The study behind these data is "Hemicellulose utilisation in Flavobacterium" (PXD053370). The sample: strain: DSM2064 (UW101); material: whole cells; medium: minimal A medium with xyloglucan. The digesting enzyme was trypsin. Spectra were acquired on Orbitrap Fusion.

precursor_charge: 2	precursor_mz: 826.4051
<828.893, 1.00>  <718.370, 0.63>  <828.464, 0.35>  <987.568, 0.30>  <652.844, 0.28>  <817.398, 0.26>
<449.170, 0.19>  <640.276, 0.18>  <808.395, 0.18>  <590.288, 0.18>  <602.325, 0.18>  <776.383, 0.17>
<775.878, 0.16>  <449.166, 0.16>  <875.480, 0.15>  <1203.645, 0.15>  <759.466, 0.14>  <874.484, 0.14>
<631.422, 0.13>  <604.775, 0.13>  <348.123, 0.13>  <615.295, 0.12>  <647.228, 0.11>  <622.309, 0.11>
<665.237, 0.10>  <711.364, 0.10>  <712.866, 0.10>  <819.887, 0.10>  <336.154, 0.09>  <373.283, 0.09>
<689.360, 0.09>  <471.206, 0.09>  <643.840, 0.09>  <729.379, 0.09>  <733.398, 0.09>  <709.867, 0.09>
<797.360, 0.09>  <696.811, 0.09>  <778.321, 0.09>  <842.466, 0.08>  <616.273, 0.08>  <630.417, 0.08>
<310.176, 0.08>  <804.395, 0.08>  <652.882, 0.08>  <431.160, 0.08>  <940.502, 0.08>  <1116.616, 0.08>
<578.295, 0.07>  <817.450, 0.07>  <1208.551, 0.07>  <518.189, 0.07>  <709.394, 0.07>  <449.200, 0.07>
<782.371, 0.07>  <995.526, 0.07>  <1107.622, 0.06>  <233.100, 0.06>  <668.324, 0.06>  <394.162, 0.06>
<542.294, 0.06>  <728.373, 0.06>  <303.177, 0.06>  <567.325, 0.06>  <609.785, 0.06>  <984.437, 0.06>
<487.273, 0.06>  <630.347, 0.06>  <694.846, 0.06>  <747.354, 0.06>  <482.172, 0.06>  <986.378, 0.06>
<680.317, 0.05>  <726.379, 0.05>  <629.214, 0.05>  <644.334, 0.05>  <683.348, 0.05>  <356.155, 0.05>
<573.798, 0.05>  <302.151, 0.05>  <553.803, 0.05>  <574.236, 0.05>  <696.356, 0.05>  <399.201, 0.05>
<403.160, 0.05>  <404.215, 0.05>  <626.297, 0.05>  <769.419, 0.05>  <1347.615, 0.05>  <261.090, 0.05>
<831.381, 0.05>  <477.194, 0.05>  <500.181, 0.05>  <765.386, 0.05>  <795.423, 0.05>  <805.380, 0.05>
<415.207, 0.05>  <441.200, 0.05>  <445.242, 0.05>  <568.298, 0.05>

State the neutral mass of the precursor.
1650.796 Da = 2 × (m/z − 1.00728).

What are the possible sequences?
1. TDMTSELDEKELLK, probability 0.99

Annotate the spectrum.
mz,ion
348.123,b3
373.283,y3
431.160,b4-H2O
449.170,b4
518.189,b5-H2O
602.325,y10^2
630.417,y5
640.276,b11^2
643.840,y11-H2O^2
644.334,y11-NH3^2
647.228,b6-H2O
652.844,y11^2
665.237,b6
696.811,b12^2
709.867,y12-NH3^2
718.370,y12^2
759.466,y6
775.878,y13^2
776.383,y13^2 M+1
778.321,b7
817.398,prec-H2O^2
874.484,y7
875.480,y7 M+1
987.568,y8
1116.616,y9
1203.645,y10

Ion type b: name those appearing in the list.
b3, b4, b6, b7, b11 and b12.

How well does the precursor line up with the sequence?
Compared with the calculated m/z (826.4084), the error amounts to -4.0 ppm.

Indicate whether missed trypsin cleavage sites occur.
The count is 1, after K10.